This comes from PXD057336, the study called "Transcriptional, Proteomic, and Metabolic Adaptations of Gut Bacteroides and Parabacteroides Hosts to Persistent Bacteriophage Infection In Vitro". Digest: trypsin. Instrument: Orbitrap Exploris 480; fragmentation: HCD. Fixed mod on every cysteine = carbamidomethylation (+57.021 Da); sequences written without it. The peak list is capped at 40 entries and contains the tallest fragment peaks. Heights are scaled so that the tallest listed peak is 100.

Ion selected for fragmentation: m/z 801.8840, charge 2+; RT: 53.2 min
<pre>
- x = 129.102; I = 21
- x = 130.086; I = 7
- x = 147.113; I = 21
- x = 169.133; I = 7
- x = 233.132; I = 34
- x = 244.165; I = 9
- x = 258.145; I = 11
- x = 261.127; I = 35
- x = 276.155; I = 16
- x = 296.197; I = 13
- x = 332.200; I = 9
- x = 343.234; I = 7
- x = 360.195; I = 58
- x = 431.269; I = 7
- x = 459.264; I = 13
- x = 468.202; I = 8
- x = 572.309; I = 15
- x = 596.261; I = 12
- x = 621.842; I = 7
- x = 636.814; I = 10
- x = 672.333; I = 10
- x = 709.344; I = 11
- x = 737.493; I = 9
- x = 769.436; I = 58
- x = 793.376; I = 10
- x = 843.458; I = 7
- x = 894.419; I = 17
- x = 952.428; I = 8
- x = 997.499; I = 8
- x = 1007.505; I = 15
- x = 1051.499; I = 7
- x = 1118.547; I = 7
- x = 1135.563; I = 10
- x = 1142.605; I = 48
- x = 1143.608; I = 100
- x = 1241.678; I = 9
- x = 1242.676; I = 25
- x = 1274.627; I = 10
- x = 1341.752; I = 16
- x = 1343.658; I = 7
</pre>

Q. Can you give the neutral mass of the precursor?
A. Result 1601.753 Da; calc: (m/z − 1.00728) × 2.

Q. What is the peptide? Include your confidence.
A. MQAHQIGADVFEEK
Confidence: 99%

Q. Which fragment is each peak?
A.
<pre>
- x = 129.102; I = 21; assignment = y1-H2O
- x = 130.086; I = 7; assignment = y1-NH3
- x = 147.113; I = 21; assignment = y1
- x = 169.133; I = 7; assignment = ?
- x = 233.132; I = 34; assignment = ?
- x = 244.165; I = 9; assignment = ?
- x = 258.145; I = 11; assignment = y2-H2O
- x = 261.127; I = 35; assignment = ?
- x = 276.155; I = 16; assignment = y2
- x = 296.197; I = 13; assignment = ?
- x = 332.200; I = 9; assignment = ?
- x = 343.234; I = 7; assignment = ?
- x = 360.195; I = 58; assignment = ?
- x = 431.269; I = 7; assignment = ?
- x = 459.264; I = 13; assignment = ?
- x = 468.202; I = 8; assignment = b4
- x = 572.309; I = 15; assignment = ?
- x = 596.261; I = 12; assignment = b5
- x = 621.842; I = 7; assignment = ?
- x = 636.814; I = 10; assignment = y11++
- x = 672.333; I = 10; assignment = y12++
- x = 709.344; I = 11; assignment = b6
- x = 737.493; I = 9; assignment = ?
- x = 769.436; I = 58; assignment = ?
- x = 793.376; I = 10; assignment = p-NH3++
- x = 843.458; I = 7; assignment = ?
- x = 894.419; I = 17; assignment = y8
- x = 952.428; I = 8; assignment = b9
- x = 997.499; I = 8; assignment = ?
- x = 1007.505; I = 15; assignment = y9
- x = 1051.499; I = 7; assignment = b10
- x = 1118.547; I = 7; assignment = ?
- x = 1135.563; I = 10; assignment = y10
- x = 1142.605; I = 48; assignment = ?
- x = 1143.608; I = 100; assignment = ?
- x = 1241.678; I = 9; assignment = ?
- x = 1242.676; I = 25; assignment = ?
- x = 1274.627; I = 10; assignment = ?
- x = 1341.752; I = 16; assignment = ?
- x = 1343.658; I = 7; assignment = y12
</pre>
Probably co-isolated: M(+15.99)IVVPVKEGENIEK (2+), giving 261.127 b2 | 360.195 b3 | 459.264 b4 | 1142.605 y10 | 1241.678 y11